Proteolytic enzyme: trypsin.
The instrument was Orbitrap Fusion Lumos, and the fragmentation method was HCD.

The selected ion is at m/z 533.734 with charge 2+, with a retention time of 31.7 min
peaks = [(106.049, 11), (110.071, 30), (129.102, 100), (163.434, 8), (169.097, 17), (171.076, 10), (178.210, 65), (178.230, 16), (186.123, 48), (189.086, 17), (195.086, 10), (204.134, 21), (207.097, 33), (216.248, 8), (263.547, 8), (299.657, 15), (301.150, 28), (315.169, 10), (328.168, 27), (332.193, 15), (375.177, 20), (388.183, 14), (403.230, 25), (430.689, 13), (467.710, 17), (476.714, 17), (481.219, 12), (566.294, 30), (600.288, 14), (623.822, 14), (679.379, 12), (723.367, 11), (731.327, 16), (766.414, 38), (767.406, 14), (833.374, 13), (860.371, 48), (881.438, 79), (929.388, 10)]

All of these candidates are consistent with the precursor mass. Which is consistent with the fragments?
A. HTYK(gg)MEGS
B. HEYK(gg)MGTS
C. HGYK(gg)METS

Answer: C

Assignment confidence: almost certain, 99%
Peaks accounted for:
| m/z | ion |
|---|---|
| 860.371 | b6 |
| 207.097 | y2 |
| 110.071 | H immonium |
| 189.086 | y2-H2O |
| 731.327 | b5 |
| 600.288 | b4 |
| 430.689 | b6++ |
| 481.219 | b7++ |
| 106.049 | y1 |
| 195.086 | b2 |
Probably co-isolated: GKDSLYAQGK, charge 2, m/z 533.78; its peaks: b2 186.123, y2 204.134, b3 301.150, y3 332.193, b4 388.183, y4 403.230, y5 566.294, y6 679.379, y8 881.438